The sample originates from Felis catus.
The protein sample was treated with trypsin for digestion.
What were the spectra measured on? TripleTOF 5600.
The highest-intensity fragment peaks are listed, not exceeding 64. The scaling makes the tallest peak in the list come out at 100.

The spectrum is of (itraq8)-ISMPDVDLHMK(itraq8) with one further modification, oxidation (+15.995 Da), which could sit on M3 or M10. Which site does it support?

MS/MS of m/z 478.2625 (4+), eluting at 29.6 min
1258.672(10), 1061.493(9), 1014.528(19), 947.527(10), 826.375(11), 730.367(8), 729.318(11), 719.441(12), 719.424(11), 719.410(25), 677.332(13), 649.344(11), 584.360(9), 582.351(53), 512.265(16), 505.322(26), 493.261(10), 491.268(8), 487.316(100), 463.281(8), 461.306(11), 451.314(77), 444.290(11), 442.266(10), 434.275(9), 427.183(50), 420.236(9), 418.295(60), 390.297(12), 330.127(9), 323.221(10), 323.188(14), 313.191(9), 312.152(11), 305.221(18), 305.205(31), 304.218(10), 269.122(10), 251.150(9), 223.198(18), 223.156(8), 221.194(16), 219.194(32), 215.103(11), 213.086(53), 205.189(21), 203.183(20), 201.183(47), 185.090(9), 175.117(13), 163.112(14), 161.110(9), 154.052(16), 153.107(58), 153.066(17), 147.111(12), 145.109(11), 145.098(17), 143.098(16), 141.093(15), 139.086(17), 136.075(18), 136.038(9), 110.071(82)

Position of the modification: M3. Written out: (itraq8)-ISM(ox)PDVDLHMK(itraq8). Supporting ion data: y2+ at 582.351, y3+ at 719.424 and y8+ at 1258.672. Fit: M3, not M10.

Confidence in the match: confident, 99%
Peak identities:
110.07: Imm-H
312.15: internal PDV
330.13: internal DVD
390.30: a1+
418.30: b1+
420.24: y8+++
427.18: internal PDVD
451.31: y1+
487.32: b2-H2O+
505.32: b2+
582.35: y2+
719.42: y3+
730.37: b10++
947.53: y5+
1258.67: y8+